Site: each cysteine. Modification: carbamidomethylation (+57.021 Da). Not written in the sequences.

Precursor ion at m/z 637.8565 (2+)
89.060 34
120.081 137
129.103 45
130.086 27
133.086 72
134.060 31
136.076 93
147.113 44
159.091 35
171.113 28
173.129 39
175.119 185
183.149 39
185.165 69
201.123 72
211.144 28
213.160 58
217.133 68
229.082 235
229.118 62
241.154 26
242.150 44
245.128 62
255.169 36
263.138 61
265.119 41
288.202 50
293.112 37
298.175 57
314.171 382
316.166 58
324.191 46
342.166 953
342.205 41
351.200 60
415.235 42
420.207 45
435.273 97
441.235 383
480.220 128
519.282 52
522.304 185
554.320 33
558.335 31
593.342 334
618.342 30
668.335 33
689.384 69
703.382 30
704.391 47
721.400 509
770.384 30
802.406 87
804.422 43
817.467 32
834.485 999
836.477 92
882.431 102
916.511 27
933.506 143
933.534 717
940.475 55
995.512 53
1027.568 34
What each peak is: y1 +R 175.12 | y2 +L 288.20 | y3 +F 435.27 | y4 +S 522.30 | y5 +A 593.34 | y6 +Q 721.40 | y7 +L 834.49 | b2 +[Formyl]-EA 229.08 | b3 +L 342.17 | b4 +V 441.24 | b5 +L 554.32 | a3 314.17 | int(LV-CO) 185.17 | int(LV) 213.16 | int(LQ) 242.15 | immonium F 120.08
Sequence: [Formyl]-EALVLQASFLR
Estimated probability: 0.90
Modifications: formylation on the N-terminus | Elemental formula: C58H95N15O17 | Monoisotopic mass: 1273.7030 Da | Backbone bonds with an ion: 9 of 10 | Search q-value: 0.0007 | Protein's organism: Sordaria macrospora

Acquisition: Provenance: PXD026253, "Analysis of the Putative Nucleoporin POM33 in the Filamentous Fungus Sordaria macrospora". Sample from Sordaria macrospora. Experimental condition: material: mycelium; medium: biomalt maize medium (BMM), liquid; time: 3 days growth; extract: anti-TagRFP-T pulldown, in-gel tryptic digest. Digestion was done with trypsin. Acquired on Q Exactive HF. Charge deconvolution was applied to those fragments whose charge was readable.